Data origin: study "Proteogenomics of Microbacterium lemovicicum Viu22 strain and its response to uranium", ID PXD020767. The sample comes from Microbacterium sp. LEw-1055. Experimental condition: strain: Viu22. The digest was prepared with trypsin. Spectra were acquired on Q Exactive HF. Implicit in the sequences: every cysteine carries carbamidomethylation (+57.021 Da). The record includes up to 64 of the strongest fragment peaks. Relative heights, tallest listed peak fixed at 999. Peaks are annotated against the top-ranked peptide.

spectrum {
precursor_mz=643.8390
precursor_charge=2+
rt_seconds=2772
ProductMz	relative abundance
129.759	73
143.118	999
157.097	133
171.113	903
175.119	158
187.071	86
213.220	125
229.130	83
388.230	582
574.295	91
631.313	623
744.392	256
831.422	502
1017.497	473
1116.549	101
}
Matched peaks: y1 +R = 175.119, y4 +AAA = 388.230, y6 +AD = 574.295, y7 +G = 631.313, y8 +L = 744.392, y9 +S = 831.422, y11 +GE = 1017.497, y12 +V = 1116.549, b2 +AV = 171.113, y2-NH3 = 229.130, a2 = 143.118, internal VG = 157.097, internal GE = 187.071
Rank 1: AVVGESLGADAAAR
Conf.: high
Mods: none; Formula: C53H91N17O20; Monoisotopic mass: 1285.6626 Da; Cleavages seen: 8 of 13; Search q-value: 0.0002